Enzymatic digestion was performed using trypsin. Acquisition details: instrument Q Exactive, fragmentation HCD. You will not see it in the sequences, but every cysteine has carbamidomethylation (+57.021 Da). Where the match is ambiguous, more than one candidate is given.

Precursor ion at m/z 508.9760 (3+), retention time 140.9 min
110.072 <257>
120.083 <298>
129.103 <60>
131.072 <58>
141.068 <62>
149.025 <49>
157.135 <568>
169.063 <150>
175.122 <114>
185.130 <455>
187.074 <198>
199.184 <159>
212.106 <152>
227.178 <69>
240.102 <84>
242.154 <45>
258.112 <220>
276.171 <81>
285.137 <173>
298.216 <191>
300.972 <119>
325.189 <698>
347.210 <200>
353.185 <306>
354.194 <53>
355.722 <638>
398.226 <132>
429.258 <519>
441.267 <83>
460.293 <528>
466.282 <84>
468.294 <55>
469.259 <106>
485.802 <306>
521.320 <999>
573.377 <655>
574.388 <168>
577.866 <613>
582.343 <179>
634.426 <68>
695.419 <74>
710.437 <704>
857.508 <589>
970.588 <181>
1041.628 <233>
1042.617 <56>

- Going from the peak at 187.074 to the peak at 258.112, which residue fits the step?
  gap=71.038; residue=alanine (A); residue mass=71.037

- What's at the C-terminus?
  Arginine (R).

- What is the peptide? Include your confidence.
  #1 EGAIIALFHLLATR (99%)

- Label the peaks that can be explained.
  110.072 = imm. H, 120.083 = imm. F, 157.135 = int. AI-CO, 169.063 = b2-H2O, 175.122 = y1, 185.130 = int. AI, 187.074 = b2, 199.184 = int. II-CO, 227.178 = int. II, 240.102 = b3-H2O, 242.154 = int. GAI, 258.112 = b3, 276.171 = y2, 285.137 = int. FH, 298.216 = int. AII, 347.210 = y3, 353.185 = b4-H2O, 355.722 = y6++, 398.226 = int. LFH, 429.258 = y7++, 460.293 = y4, 469.259 = int. ALFH, 485.802 = y8++, 521.320 = y9++, 573.377 = y5, 577.866 = y10++, 710.437 = y6, 857.508 = y7, 970.588 = y8, 1041.628 = y9